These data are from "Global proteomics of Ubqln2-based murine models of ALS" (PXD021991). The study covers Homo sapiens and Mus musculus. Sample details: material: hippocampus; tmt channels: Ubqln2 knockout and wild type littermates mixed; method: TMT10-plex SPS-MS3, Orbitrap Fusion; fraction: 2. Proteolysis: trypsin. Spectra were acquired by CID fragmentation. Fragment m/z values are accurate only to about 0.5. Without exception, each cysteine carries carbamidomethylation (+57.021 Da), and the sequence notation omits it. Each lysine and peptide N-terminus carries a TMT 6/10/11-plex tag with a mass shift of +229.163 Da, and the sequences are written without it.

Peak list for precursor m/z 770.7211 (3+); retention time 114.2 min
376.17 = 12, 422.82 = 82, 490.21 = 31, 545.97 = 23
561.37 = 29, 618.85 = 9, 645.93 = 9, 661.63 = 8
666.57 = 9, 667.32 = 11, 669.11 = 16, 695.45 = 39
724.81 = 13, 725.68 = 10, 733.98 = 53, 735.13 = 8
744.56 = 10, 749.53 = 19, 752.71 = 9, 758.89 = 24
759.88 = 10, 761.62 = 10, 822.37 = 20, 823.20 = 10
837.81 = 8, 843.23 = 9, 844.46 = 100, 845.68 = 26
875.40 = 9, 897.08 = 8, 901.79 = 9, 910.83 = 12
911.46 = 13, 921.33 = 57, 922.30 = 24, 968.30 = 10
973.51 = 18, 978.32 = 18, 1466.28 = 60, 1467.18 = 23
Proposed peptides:
  DENSFVGPDFEPWANK [99%]
Mass error: +1.9 ppm
Bonds covered: 8 of 15
Organism: Mus musculus
Observed mass: 2309.141 Da
Order not shown by the fragments: D1-F5, P8-F10, P12-W13
Assigned peaks:
m/z 376.17: y1
m/z 422.82: y5^2+
m/z 490.21: y2
m/z 561.37: y3
m/z 667.32: y9^2+
m/z 669.11: b10^2+
m/z 695.45: y10^2+
m/z 724.81: b11-H2O^2+
m/z 733.98: b11^2+
m/z 822.37: b5
m/z 823.20: b5 isotope
m/z 844.46: y5
m/z 875.40: b13^2+
m/z 901.79: b14-H2O^2+
m/z 910.83: b14^2+
m/z 921.33: b6
m/z 922.30: b6 isotope
m/z 968.30: b15^2+
m/z 973.51: y6
m/z 978.32: b7
m/z 1466.28: b11
m/z 1467.18: b11 isotope